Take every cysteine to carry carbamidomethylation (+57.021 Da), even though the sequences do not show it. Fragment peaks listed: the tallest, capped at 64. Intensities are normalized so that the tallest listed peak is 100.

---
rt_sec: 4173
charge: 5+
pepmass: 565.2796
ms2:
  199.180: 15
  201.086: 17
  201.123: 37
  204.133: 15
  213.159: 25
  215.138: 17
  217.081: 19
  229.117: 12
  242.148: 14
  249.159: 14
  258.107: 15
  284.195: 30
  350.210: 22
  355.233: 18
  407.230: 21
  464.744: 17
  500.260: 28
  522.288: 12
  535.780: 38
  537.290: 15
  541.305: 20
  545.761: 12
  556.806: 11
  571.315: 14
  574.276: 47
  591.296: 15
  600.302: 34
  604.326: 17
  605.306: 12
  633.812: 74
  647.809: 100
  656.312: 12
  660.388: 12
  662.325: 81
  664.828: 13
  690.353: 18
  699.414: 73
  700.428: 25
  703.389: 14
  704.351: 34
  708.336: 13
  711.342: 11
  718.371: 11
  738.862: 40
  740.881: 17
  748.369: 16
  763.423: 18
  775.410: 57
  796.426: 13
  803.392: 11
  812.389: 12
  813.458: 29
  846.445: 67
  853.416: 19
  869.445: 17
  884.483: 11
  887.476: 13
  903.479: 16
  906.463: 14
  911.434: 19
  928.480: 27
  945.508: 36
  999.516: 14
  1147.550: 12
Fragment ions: 201.086 (int. EA) | 201.123 (int. LS) | 204.133 (y2) | 213.159 (b2) | 217.081 (int. SE) | 258.107 (int. EQ) | 350.210 (y6++) | 407.230 (y7++) | 464.744 (y8++) | 500.260 (y9++) | 535.780 (y10++) | 545.761 (b9++) | 574.276 (b10++) | 591.296 (y11-H2O++) | 600.302 (y11++) | 647.809 (b11++) | 656.312 (y12-NH3++) | 664.828 (y12++) | 699.414 (y6) | 704.351 (b12++) | 708.336 (y13++) | 738.862 (b13-H2O++) | 763.423 (b6) | 796.426 (y7-NH3) | 812.389 (b14++) | 813.458 (y7) | 928.480 (y8) | 999.516 (y9) | 1147.550 (b10)
Top hit: VLEQHRPDDGFLSEEAADNPERLGK (confidence 99%)
PTMs: none
Formula: C120H188N36O43
Theoretical neutral mass: 2821.3631 Da
Matched intensity: 50%
Bond coverage: 14 of 24
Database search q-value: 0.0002
Neutral mass: 2821.362 Da
Order taken from the database: V1-L2, E3-R6, P7-D9, P20-L23, G24-K25

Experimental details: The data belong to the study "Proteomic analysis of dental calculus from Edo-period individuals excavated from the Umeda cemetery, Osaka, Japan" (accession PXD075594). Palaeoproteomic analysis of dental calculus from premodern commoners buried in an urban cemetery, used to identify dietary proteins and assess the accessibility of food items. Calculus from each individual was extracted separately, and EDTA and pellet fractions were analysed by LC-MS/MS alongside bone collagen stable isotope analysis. Experimental condition: organism: Homo sapiens; material: dental calculus (archaeological). Digestion was done with trypsin. These are HCD spectra acquired on Q Exactive Plus.